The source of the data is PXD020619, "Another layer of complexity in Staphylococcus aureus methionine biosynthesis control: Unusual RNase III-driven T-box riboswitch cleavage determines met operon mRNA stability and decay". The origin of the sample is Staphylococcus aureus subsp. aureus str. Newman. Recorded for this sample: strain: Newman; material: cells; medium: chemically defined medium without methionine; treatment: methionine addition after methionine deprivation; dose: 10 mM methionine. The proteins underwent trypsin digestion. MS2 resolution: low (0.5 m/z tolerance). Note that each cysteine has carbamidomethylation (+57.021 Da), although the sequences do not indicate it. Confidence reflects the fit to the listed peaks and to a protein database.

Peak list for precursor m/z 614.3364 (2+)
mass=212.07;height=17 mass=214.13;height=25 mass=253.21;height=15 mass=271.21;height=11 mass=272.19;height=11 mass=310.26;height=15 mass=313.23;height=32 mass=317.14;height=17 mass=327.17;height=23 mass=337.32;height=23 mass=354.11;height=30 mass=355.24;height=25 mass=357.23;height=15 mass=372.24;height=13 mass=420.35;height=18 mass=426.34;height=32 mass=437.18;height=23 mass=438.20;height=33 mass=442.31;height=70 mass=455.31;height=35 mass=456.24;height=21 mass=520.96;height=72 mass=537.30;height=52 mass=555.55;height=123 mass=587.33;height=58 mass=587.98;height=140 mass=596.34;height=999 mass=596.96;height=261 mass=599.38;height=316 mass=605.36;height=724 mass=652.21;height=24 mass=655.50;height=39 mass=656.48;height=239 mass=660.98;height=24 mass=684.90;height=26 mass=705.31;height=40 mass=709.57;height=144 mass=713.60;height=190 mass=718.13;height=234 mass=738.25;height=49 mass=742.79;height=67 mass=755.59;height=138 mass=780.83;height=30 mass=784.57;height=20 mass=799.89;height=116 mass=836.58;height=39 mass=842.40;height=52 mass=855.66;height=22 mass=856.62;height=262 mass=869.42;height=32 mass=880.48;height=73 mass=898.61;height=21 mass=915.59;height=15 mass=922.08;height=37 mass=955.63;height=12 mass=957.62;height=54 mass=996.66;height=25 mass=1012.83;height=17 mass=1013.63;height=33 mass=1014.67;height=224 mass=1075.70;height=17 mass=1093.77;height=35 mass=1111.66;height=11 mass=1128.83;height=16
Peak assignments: y(3) +GTK(+8) = 313.23 | y(4) +L = 426.34 | y(5) +E = 555.55 | y(6) +T = 656.48 | y(7) +V = 755.59 | y(8) +T = 856.62 | y(9) +T = 957.62 | y(10) +G = 1014.67 | b(2) +VN = 214.13 | b(3) +G = 271.21 | b(9) = 915.59 | y(10)-H2O = 996.66 | b(3)-H2O = 253.21 | b(5)-H2O = 455.31 | b(7)-H2O = 655.50 | b(9)-NH3 = 898.61 | prec-H2O(2+) = 605.36
Interpretation: VNGTTVTELGTK(+8)
Est. probability: 99%
PTMs: a heavy SILAC label on K12
Calculated mass: 1226.6598 Da
Bond coverage: 8 of 11
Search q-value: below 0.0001
Measured neutral mass: 1226.658 Da